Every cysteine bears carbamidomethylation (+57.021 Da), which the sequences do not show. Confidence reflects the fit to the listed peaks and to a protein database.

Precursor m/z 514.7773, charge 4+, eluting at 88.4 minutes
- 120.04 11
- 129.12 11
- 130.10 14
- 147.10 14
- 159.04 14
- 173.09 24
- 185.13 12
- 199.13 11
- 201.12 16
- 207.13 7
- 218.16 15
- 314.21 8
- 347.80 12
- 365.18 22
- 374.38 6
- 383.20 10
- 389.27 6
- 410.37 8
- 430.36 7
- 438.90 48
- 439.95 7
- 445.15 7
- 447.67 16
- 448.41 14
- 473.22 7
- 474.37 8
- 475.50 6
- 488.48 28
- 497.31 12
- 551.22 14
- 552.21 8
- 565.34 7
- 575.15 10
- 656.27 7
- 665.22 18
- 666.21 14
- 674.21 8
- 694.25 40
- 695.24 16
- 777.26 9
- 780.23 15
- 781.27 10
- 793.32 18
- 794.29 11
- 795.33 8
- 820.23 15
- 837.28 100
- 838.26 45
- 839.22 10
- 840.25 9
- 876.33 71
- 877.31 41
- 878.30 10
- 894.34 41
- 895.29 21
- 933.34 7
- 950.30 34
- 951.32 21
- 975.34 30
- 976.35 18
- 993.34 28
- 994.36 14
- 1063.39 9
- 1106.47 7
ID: LVHTNEVTVLLGDNWFAK, firm, 99%
PTMs: none
Theoretical neutral mass: 2055.0789 Da
Backbone bonds with an ion: 13 of 17
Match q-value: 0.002
Precursor neutral mass: 2055.080 Da
Stretches of unproven order: L1-N5
Peak identities: 837.28 (y7); 876.33 (b8-18); 838.26 (y7 isotope); 894.34 (b8); 877.31 (b8-18 isotope); 694.25 (b6); 950.30 (y8); 993.34 (b9); 365.18 (y3); 895.29 (b8 isotope); 951.32 (y8 isotope); 793.32 (b7); 665.22 (y5); 695.24 (b6 isotope); 447.67 (b8^2+); 780.23 (y6); 218.16 (y2); 820.23 (y7-17); 147.10 (y1); 551.22 (y4); 159.04 (immonium W); 994.36 (b9 isotope); 185.13 (a2); 347.80 (b6^2+); 497.31 (b9^2+); 794.29 (b7 isotope); 120.04 (immonium F); 1063.39 (y9); 565.34 (b5); 1106.47 (b10); 933.34 (y8-17)

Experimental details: The specimen is from Homo sapiens. Recorded for this sample: strain: HEK293T; material: cells; extract: anti-FLAG affinity purification. Digestion protease: trypsin. Analysis was carried out on Orbitrap Fusion. Expect fragment mass errors of up to 0.5 m/z.